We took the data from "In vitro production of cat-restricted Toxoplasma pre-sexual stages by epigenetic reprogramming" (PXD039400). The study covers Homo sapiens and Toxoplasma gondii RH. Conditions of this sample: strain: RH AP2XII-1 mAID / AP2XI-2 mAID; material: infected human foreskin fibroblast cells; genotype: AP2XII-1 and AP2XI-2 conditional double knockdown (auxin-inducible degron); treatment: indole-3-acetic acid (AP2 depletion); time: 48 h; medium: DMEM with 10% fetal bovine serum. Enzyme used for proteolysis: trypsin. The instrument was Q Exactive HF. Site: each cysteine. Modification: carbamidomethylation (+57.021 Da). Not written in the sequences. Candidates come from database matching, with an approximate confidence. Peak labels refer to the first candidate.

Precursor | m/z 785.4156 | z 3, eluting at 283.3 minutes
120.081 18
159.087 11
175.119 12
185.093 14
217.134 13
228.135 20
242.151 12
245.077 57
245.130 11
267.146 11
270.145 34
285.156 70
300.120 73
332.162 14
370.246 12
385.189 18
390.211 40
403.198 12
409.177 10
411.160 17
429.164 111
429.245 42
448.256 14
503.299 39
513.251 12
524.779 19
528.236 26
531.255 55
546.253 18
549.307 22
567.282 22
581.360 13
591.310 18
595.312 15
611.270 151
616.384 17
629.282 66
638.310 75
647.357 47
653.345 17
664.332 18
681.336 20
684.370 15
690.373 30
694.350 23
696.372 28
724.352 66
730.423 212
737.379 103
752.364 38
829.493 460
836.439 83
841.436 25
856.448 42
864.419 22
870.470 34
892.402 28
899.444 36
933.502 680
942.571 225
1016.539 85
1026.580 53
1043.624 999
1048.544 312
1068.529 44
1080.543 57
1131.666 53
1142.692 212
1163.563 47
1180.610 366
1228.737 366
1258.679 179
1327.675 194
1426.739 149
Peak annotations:
429.245  y4+
647.357  y6+ +FA
1180.610  y11+
1327.675  y12+ +F
664.332  y12++
1426.739  y13+ +V
228.135  b2+ +IN
285.156  b3+ +G
267.146  b3-H2O+
120.081  F immonium
Peptide: INGLPFSAQVFPDLAHFAPNAK (90%)
Calculated mass: 2353.2219 Da; Explained intensity: 14%; Bond coverage: 7 of 21; Neutral mass: 2353.225 Da; Order taken from the database: I1-N2, L4-Q9, P12-H16, F17-A18, P19-K22